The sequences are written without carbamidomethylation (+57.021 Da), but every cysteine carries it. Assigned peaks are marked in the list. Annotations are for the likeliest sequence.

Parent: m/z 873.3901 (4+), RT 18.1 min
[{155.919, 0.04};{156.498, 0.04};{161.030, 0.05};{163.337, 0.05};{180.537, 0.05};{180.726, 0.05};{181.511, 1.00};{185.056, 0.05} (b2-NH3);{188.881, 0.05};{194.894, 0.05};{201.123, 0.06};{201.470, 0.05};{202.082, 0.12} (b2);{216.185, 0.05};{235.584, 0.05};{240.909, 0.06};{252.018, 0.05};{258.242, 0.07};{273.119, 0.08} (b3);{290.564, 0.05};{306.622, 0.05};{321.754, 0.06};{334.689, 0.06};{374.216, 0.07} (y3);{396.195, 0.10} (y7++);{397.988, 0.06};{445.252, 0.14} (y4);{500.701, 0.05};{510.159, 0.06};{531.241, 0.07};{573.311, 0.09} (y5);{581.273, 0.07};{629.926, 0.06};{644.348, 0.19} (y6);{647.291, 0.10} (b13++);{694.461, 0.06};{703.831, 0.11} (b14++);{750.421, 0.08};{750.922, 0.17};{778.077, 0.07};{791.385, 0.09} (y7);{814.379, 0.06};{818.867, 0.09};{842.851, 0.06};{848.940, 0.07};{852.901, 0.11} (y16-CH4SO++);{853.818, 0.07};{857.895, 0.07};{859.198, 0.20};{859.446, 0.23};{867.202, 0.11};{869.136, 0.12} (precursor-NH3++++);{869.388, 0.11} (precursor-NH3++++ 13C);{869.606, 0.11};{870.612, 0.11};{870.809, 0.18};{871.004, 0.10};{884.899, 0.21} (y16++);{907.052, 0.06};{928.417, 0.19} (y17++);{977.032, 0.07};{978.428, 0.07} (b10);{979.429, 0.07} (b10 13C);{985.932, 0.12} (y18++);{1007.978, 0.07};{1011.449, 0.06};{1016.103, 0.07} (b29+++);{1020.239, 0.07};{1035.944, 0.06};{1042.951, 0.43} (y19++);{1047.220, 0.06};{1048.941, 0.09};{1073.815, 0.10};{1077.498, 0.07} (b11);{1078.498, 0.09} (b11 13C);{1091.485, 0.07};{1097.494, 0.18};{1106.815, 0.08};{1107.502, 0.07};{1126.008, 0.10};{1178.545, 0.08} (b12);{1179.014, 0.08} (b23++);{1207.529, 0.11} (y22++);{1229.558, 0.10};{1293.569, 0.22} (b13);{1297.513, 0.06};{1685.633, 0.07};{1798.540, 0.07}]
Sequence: SNAAGEHPDVVTDINDSPEAHAEVDEM[+15.9949]AQAQAR - very strong
Calculated mass: 3489.5339 Da; Error: -0.7 ppm; Matched intensity: 37%; Backbone bonds with an ion: 16 of 32; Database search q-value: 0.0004; Organism: Chlamydomonas reinhardtii

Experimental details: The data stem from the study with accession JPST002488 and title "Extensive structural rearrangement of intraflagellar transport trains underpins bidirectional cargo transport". Sample species: Chlamydomonas reinhardtii. Recorded for this sample: strain: CC-4422 (dhc1b-3, mt+); genotype: dhc1b-3 temperature-sensitive dynein-2 heavy chain mutant; material: cilia; treatment: 34 °C for 10 hours, in situ DSSO cross-linking; medium: Tris-acetate-phosphate (TAP); extract: DSSO cross-linked peptides, size exclusion chromatography fraction; fraction: SEC A4. Enzyme used for proteolysis: trypsin. The experiment used Orbitrap Eclipse as its mass spectrometer.